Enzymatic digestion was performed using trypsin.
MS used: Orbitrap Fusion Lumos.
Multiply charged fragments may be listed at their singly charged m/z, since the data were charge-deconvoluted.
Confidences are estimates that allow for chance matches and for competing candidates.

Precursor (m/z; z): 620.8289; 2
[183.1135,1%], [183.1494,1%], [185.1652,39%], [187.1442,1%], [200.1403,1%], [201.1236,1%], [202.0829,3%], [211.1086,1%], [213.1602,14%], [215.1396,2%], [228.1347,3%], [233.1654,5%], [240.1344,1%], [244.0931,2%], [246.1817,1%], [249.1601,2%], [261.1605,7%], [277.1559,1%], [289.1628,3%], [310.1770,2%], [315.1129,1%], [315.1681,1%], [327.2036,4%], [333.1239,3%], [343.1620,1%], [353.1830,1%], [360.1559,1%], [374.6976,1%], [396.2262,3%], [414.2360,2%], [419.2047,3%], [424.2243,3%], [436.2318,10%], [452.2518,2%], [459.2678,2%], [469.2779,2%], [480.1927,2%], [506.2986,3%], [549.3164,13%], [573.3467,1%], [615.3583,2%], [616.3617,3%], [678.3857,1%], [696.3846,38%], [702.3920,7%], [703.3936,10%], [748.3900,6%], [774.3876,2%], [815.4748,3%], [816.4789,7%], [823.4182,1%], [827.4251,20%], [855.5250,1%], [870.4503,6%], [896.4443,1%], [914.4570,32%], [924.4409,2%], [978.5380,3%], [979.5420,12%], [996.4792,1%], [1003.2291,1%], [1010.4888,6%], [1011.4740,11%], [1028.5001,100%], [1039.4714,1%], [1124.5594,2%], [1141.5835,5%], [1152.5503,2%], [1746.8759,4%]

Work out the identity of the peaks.
a2 at 185.1652, internal IN-CO at 200.1403, internal NS at 202.0829, b2 at 213.1602, internal IN at 228.1347, internal FI-CO at 233.1654, internal FI at 261.1605, y2 at 289.1628, b3-NH3 at 310.1770, internal NSM-H2O at 315.1129, internal INS at 315.1681, b3 at 327.2036, internal NSM at 333.1239, b4-H2O at 396.2262, b4 at 414.2360, y3-NH3 at 419.2047, y3 at 436.2318, internal NSMF at 480.1927, y4 at 549.3164, y5 at 696.3846, y6 at 827.4251, y7-H2O at 896.4443, y7 at 914.4570, y8-H2O at 1010.4888, y8-NH3 at 1011.4740, y8 at 1028.5001, y9-NH3 at 1124.5594, y9 at 1141.5835

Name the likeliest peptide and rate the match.
1. VINSMFIFNR [0.99]

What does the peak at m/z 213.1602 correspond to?
For m/z 213.1602, the assignment is b2: the first 2 residues (VI), charge 1+.